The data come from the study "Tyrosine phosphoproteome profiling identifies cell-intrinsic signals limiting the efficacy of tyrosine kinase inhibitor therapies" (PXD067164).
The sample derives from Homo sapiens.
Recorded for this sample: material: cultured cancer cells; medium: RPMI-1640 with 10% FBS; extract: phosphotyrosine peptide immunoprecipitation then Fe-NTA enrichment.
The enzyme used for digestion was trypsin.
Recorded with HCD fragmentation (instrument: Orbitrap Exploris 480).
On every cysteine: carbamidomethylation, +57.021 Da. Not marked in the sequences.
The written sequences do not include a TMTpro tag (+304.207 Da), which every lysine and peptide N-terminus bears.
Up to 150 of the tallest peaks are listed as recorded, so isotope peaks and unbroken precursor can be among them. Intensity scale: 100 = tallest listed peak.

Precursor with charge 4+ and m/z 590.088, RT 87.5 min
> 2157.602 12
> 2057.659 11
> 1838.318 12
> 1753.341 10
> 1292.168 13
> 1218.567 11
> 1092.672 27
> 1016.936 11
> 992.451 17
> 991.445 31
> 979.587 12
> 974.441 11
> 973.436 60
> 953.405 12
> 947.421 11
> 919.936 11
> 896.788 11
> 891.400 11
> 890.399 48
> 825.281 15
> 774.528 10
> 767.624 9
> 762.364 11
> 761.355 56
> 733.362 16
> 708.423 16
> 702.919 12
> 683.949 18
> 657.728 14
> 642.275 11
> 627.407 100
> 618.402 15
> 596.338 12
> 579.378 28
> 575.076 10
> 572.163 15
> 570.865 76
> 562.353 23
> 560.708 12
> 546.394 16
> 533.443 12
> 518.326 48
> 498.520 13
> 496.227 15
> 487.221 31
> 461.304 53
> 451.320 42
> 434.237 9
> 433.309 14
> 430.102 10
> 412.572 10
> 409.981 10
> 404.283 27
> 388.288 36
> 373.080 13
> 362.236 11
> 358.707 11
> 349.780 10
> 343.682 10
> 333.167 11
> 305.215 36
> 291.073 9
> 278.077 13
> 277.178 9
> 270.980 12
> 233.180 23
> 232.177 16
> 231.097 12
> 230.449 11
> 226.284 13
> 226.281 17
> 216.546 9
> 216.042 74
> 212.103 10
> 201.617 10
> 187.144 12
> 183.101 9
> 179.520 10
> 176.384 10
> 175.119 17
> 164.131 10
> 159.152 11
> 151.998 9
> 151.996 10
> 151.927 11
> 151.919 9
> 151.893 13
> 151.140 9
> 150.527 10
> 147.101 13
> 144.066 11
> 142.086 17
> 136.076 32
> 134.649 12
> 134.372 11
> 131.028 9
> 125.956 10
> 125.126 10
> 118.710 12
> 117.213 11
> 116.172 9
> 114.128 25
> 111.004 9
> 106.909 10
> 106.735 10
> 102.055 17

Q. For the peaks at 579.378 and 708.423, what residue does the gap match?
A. The gap equals 129.045 and corresponds to glutamate (E), which has a residue mass of 129.043.

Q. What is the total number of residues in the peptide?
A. Residue count: 12.

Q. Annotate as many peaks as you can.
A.
451.32 → y(1) +K
579.38 → y(2) +Q
708.42 → y(3) +E
570.87 → y(4)^2 +K
627.41 → y(5)^2 +L
683.95 → y(6)^2 +I
362.24 → b(1) +G
461.30 → b(2) +V
518.33 → b(3) +G
761.36 → b(4) +Y[+79.9663]
890.40 → b(5) +E
991.45 → b(6) +T
562.35 → y(2)-NH3
618.40 → y(5)-H2O^2
973.44 → b(6)-H2O
433.31 → a(2)
733.36 → a(4)
430.10 → internal-GY[+79.9663]E
102.06 → Imm-E
136.08 → Imm-Y
216.04 → Imm-Y(ph)
305.22 → tag ion
762.36 → b(4) iso1
891.40 → b(5) iso1
974.44 → b(6)-H2O iso1
992.45 → b(6) iso1

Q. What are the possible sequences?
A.
#1 GVGY[+79.9663]ETILKEQK: near certain

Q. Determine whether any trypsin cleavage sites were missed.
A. Yes, 1; the enzyme did not cut after K9.

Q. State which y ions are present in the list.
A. y1, y2, y3, y4, y5 and y6.

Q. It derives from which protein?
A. G-protein coupled receptor family C group 5 member C (GPRC5C, Q9NQ84), residues 321 to 332.